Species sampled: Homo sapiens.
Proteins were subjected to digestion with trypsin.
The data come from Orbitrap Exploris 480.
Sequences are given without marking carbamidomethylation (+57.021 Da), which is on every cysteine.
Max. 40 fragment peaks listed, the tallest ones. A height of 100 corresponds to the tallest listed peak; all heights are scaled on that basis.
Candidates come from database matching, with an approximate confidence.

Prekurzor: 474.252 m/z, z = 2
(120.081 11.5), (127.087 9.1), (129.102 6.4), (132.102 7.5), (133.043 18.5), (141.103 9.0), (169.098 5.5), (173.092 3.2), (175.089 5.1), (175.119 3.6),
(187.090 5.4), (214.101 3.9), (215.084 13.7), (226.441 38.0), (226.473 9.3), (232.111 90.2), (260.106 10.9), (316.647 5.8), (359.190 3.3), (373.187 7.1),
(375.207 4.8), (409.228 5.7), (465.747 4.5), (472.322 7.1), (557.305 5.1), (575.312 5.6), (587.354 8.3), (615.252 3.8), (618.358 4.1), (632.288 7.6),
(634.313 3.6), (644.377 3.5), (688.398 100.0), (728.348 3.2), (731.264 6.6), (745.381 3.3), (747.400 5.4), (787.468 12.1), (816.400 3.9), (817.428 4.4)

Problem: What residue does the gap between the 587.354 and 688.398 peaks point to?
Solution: The step is 101.044; threonine (T) has residue mass 101.048 and matches it.

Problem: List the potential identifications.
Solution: {"CVTDRLAI": "99%"}

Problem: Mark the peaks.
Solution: y1 (132.102) | a1 (133.043) | a2 (232.111) | b2 (260.106) | b5^2 (316.647) | b6^2 (373.187) | parent-NH3^2 (465.747) | y4 (472.322) | y5 (587.354) | b5-NH3 (615.252) | b5 (632.288) | y6 (688.398) | b6-NH3 (728.348) | y7 (787.468) | b7 (816.400)

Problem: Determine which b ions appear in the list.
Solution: b2, b5, b6 and b7.

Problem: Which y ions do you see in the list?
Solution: y1, y4, y5, y6 and y7.